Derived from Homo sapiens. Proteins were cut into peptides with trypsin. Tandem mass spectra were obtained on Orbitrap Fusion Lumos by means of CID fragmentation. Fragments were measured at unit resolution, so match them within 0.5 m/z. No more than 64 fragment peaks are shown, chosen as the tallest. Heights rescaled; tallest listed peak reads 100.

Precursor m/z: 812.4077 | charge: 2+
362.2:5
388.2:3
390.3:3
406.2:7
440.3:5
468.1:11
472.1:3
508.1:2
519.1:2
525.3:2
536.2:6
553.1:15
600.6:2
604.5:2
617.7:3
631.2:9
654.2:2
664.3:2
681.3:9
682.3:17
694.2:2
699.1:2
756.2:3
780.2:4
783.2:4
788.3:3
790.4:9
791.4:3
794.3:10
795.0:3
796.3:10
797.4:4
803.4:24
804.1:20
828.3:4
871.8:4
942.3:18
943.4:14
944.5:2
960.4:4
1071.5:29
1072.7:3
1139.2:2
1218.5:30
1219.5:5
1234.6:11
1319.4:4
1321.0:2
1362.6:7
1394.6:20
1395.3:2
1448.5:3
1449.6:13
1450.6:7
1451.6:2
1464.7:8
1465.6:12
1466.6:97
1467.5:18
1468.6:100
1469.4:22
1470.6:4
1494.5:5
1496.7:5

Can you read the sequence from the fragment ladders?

Precursor neutral mass is 1622.801 Da (m/z 812.4077, charge state 2+).

The y series is read from the C-terminus and starts from water plus a proton (19.018):
y ion 681.3: +662.3 = a stretch that the mass alone does not identify
y ion 828.3: +147.0 = F
y ion 942.3: +114.0 = N
y ion 1218.5: +276.2 = maybe E + F, or E + M(+15.99), or L/I + Y; order not shown
Beyond the last y ion, up to the whole peptide (MH+): 405.3 = T with the terminal +304.21

Start at 1.007 (a proton) and follow the b series from the N-terminus:
b1 406.2: +405.2 = T with the terminal +304.21
b3 682.3: +276.1 = maybe E + F, or E + M(+15.99), or L/I + Y; order not shown
b4 796.3: +114.0 = N
b ion 1234.6: +438.3 = a stretch that the mass alone does not identify
b ion 1362.6: +128.0 = Q
b ion 1449.6: +87.0 = S
Spacing between the final b ion and MH+ minus water: 156.2 = R

From b 1234.6, y 681.3 and the neutral mass: 291.1 = maybe C(+57.02) + M, or Q + Y; order not shown

Putting the steps together: [TMTpro]-T[276.1 Da]NF[291.1 Da]QSR. This is not a full sequence.

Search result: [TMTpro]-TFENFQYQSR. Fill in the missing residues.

276.1 Da is FE, whose residues add up to 276.111.
291.1 Da is QY, whose residues add up to 291.122.
Total: 1622.801 Da calculated, 1622.801 Da from the precursor.

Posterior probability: 99%
Explained peaks:
mz,ion
406.2,b1
525.3,a2
553.1,y4 or b2
654.2,a3
681.3,y5
682.3,b3
796.3,b4
797.4,b4 isotope
803.4,precursor-H2O 2+
804.1,precursor-NH3 2+
828.3,y6
942.3,y7
1071.5,b6 or y8
1218.5,y9
1219.5,y9 isotope
1234.6,b7
1362.6,b8
1449.6,b9
1450.6,b9 isotope